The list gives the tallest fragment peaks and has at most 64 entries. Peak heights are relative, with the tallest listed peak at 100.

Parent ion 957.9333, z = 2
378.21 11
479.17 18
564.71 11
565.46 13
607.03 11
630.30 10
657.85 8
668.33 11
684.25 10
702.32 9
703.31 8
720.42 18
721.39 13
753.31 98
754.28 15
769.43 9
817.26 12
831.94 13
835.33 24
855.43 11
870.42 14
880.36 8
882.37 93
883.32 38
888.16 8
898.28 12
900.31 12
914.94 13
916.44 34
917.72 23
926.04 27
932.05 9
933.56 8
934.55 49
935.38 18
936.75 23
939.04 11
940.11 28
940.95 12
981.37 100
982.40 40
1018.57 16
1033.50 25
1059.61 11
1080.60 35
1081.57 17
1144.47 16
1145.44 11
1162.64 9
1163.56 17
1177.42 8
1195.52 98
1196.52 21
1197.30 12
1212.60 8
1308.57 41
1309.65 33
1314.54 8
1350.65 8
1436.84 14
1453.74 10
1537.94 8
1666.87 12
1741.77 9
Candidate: TM[Oxidation]ETQLDVVEGMQFDR 0.99
PTMs: oxidation on M2; Precursor error: +1.1 ppm; Bonds covered: 10 of 15; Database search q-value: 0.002; Neutral mass: 1913.852 Da
Assignments: 753.31 is y6; 882.37 is y7; 981.37 is y8; 1080.60 is y9; 1195.52 is y10; 1308.57 is y11; 769.43 is y13²⁺; 1666.87 is y14; 378.21 is b3; 479.17 is b4; 720.42 is b6; 835.33 is b7; 934.55 is b8; 1033.50 is b9; 1162.64 is b10; 1350.65 is b12; 1177.42 is y10-H2O; 702.32 is b6-H2O; 817.26 is b7-H2O; 916.44 is b8-H2O; 1144.47 is b10-H2O; 754.28 is y6 iso1; 883.32 is y7 iso1; 935.38 is b8 iso1; 982.40 is y8 iso1; 1081.57 is y9 iso1; 1145.44 is b10-H2O iso1; 1196.52 is y10 iso1; 1309.65 is y11 iso1

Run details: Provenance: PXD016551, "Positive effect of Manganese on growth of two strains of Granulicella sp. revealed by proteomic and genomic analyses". The sample under study is from Granulicella sp. The protein sample was treated with trypsin for digestion. Setup: LTQ Orbitrap Velos, CID. Low-resolution MS/MS; allow 0.5 m/z on fragment masses.